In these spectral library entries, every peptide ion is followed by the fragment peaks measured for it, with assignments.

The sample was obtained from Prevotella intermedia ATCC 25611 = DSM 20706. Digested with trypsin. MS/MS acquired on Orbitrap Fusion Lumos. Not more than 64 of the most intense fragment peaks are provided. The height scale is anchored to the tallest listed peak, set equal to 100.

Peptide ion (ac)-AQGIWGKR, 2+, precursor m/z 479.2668
84.044[6] "immonium Q-NH3"
84.080[5] "immonium K-NH3"
86.060[33] "a1"
86.096[25] "immonium L/I"
89.071[11]
101.071[7] "immonium Q"
110.071[5]
112.087[3] "immonium R-NH3"
113.071[34]
129.102[14]
130.086[3]
131.081[30]
136.076[6]
143.118[7] "internal-GI-CO"
147.113[4]
158.092[3] "y1-NH3"
159.092[21] "immonium W"
166.050[5]
171.113[4] "internal-GI"
175.119[42] "y1"
179.081[4]
183.076[19]
186.087[4] "internal-QG"
186.124[4] "internal-GK"
196.108[9]
197.092[4]
200.103[14]
214.119[7] "a2"
224.103[19] "b2-H2O"
225.087[3] "b2-NH3"
236.103[4]
242.114[21] "b2"
254.150[3]
257.125[12]
258.174[4]
264.098[7]
273.661[4] "y4^2"
281.125[12] "b3-H2O"
282.108[3] "b3-NH3"
299.135[21] "b3"
303.214[3] "y2"
343.210[6] "y3-NH3"
360.236[24] "y3"
402.246[8]
413.738[8]
414.235[11] "y7-NH3^2"
434.743[5]
455.273[4]
461.750[9]
470.262[7] "prec-H2O^2"
470.763[8] "prec-H2O^2 M+1"
529.288[9] "y4-NH3"
546.315[59] "y4"
588.325[20]
641.352[4]
659.399[12] "y5"
675.340[3]
699.395[6] "y6-NH3"
701.409[5]
716.420[100] "y6"
730.409[5]
758.431[29]
827.452[11] "y7-NH3"
844.478[10] "y7"
Confidence: 0.85

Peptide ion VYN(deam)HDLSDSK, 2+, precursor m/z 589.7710
84.080[11] "immonium K-NH3"
110.071[16] "immonium H"
129.102[53] "y1-H2O"
130.086[13] "y1-NH3"
136.075[40] "immonium Y"
141.102[7]
147.112[24] "y1"
158.092[5]
175.119[16]
216.134[14] "y2-H2O"
225.098[6] "internal-N(deam)H-CO"
226.118[11]
234.145[100] "y2"
235.144[66] "a2"
253.093[12] "internal-N(deam)H"
263.139[13] "b2"
274.188[9]
353.109[9]
368.120[14] "internal-N(deam)HD"
381.211[14]
398.129[8]
401.190[26] "y7^2"
405.209[29]
436.204[15] "y4"
453.209[6] "internal-HDLS"
458.236[5]
458.704[14] "y8^2"
466.743[34]
481.204[7] "internal-N(deam)HDL"
487.229[6]
491.188[7]
509.199[13]
515.746[9]
520.236[42]
524.257[28]
531.184[7] "internal-YN(deam)HD"
531.230[9] "y9-H2O^2"
540.237[29] "y9^2"
549.287[27] "y5"
562.756[6]
568.236[19]
570.768[5]
571.261[12]
571.763[16]
579.773[52]
629.270[8]
630.252[17] "b5"
633.320[53]
664.315[36] "y6"
682.279[5]
683.263[10]
743.336[8] "b6"
761.417[13]
801.374[33] "y7"
828.313[6]
846.326[9]
875.455[6]
898.392[9] "y8-H2O"
915.416[8]
916.402[46] "y8"
927.387[11] "b8-H2O"
945.396[25] "b8"
1078.489[6]
1079.464[17] "y9"
Confidence: 0.99

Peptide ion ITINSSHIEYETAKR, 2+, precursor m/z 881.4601
110.071[17] "immonium H"
129.102[7]
142.122[6]
175.119[51] "y1"
187.144[34] "a2"
197.128[18] "b2-H2O"
202.082[9] "internal-NS"
215.139[44] "b2"
223.155[7] "internal-HI-CO"
225.098[8] "internal-SH"
228.134[11] "internal-IN"
251.150[7] "internal-HI"
303.214[7] "y2"
310.212[20] "b3-H2O"
315.166[6] "internal-INS"
329.182[9] "internal-TIN"
374.251[9] "y3"
426.173[8] "internal-NSSH"
442.266[5] "b4"
467.225[6] "internal-SHIE"
475.298[31] "y4"
511.262[5]
539.256[9]
573.798[21] "y9^2"
604.341[15] "y5"
617.315[10] "y10^2"
637.341[9]
640.305[7]
652.336[6]
660.830[15] "y11^2"
701.338[19]
708.847[7] "y12-H2O^2"
709.344[10] "y12-NH3^2"
717.851[31] "y12^2"
725.393[16] "a7"
735.377[15] "b7-H2O"
753.388[19] "b7"
765.337[8]
765.886[6] "y13-NH3^2"
767.403[48] "y6"
774.394[29] "y13^2"
816.406[6] "y14-NH3^2"
818.415[7]
824.917[25] "y14^2"
830.406[6]
850.917[16]
863.946[6]
866.471[11] "b8"
872.453[14] "prec-H2O^2"
872.951[25] "prec-NH3^2"
878.435[8] "y7-H2O"
896.446[100] "y7"
995.513[10] "b9"
1000.491[7]
1009.529[83] "y8"
1031.491[6]
1146.588[51] "y9"
1233.619[40] "y10"
1259.602[5]
1320.651[37] "y11"
1417.674[9] "y12-NH3"
1434.693[40] "y12"
1547.776[11] "y13"
1548.778[12] "y13 M+1"
Confidence: 0.99

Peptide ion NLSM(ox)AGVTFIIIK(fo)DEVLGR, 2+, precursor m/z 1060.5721
108.169[10]
120.081[15] "immonium F"
129.102[16]
135.591[12]
136.075[37]
142.629[16]
143.040[14]
165.249[14]
167.288[14]
169.133[19]
171.044[14]
175.119[50] "y1"
176.418[15]
178.242[80]
179.690[15]
183.113[15]
197.129[23]
199.181[21] "internal-II-CO"
200.139[36] "a2"
227.176[21] "internal-II"
228.134[40] "b2"
232.140[30] "y2"
280.076[16]
297.156[24] "b3-H2O"
314.749[18]
330.145[19]
340.260[21] "internal-III"
384.159[17]
444.292[23] "y4"
535.679[18]
573.335[40] "y5"
688.359[29] "y6"
825.612[18]
844.451[38] "y7"
889.028[23]
924.671[20]
957.538[30] "y8"
976.838[22]
1070.619[50] "y9"
1183.706[64] "y10"
1330.778[59] "y11"
1431.823[100] "y12"
1561.923[22]
1587.916[58] "y14"
1591.699[19]
1659.942[24]
Confidence: 0.90